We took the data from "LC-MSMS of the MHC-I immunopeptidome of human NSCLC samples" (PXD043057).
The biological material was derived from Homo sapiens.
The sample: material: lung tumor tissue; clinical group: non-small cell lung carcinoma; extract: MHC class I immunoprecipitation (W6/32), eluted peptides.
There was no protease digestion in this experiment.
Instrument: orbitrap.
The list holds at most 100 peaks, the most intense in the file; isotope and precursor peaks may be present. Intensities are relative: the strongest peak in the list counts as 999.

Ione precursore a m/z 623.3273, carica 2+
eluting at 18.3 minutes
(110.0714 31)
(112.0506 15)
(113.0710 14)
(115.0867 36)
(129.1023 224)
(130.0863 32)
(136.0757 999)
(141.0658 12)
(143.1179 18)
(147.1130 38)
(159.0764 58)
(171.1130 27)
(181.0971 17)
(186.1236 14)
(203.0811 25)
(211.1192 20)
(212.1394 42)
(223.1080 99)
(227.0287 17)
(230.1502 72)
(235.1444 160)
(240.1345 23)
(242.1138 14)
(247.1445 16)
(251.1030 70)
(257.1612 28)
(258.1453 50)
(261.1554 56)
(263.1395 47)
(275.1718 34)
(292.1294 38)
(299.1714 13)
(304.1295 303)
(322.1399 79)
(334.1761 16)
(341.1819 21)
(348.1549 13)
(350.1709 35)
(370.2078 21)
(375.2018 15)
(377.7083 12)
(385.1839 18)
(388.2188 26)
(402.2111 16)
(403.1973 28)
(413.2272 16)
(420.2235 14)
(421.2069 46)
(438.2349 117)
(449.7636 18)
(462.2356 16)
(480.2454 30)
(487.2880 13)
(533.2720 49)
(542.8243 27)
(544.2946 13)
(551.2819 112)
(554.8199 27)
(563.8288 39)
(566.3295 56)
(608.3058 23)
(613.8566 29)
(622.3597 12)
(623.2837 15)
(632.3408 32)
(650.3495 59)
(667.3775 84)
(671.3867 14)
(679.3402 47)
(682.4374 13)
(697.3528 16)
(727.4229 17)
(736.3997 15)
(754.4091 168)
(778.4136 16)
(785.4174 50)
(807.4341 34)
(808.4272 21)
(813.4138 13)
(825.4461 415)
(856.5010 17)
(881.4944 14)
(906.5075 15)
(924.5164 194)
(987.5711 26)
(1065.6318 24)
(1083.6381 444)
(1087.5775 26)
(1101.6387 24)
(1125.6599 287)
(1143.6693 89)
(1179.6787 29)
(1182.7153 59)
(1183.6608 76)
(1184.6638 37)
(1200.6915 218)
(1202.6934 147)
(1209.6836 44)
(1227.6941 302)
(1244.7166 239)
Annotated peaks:
147.1130  y1
275.1718  y2
438.2349  y3
566.3295  y4
667.3775  y5
754.4091  y6
377.7083  y6++
825.4461  y7
413.2272  y7++
924.5164  y8
1087.5775  y9
544.2946  y9++
159.0764  b2
322.1399  b3
421.2069  b4
808.4272  b8
129.1023  y1-H2O
130.0863  y1-NH3
257.1612  y2-H2O
258.1453  y2-NH3
420.2235  y3-H2O
650.3495  y5-NH3
736.3997  y6-H2O
807.4341  y7-H2O
906.5075  y8-H2O
141.0658  b2-H2O
304.1295  b3-H2O
403.1973  b4-H2O
143.1179  internal VA-CO
171.1130  internal VA
212.1394  internal TK-H2O
223.1080  internal SY-CO
230.1502  internal TK
235.1444  internal YV-CO
251.1030  internal SY
263.1395  internal YV
292.1294  internal YQ
334.1761  internal YVA
350.1709  internal SYV
388.2188  internal ASTK
480.2454  internal STKY
136.0757  immonium Y
Best candidate: ASYVASTKYQK (99%)
Molecular formula: C56H88N14O18 | Theoretical neutral mass: 1244.6401 Da | Backbone bonds with an ion: 9 of 10 | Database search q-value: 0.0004